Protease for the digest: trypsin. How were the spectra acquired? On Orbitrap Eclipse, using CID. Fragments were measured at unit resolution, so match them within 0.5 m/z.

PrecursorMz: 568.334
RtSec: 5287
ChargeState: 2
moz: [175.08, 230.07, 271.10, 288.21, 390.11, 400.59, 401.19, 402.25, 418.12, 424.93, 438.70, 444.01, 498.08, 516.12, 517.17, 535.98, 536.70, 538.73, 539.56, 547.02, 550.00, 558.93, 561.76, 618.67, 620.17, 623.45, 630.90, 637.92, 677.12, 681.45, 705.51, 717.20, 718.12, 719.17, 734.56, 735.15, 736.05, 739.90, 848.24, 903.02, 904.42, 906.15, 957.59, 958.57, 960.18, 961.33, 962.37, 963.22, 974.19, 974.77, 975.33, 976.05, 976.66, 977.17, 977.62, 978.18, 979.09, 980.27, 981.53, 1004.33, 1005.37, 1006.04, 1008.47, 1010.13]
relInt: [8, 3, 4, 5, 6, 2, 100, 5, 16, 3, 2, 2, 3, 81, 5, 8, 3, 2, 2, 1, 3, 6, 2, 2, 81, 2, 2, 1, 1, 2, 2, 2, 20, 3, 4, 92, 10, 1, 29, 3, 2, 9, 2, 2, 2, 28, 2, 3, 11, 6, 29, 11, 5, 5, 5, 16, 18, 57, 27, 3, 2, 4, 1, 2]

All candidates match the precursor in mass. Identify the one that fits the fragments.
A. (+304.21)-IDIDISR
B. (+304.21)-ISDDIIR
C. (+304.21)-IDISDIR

B
For the b and y ions, the match counts are 4 for A, 11 for B and 6 for C.

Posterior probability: 0.99
Assigned peaks: 401.19 -> y3; 735.15 -> b4; 516.12 -> y4; 620.17 -> b3; 848.24 -> b5; 961.33 -> b6; 718.12 -> y6; 418.12 -> b1; 736.05 -> b4 13C; 175.08 -> y1; 390.11 -> a1; 517.17 -> y4 13C; 288.21 -> y2; 402.25 -> y3 13C; 271.10 -> y2-NH3; 498.08 -> y4-H2O; 719.17 -> y6 13C; 962.37 -> b6 13C; 717.20 -> b4-H2O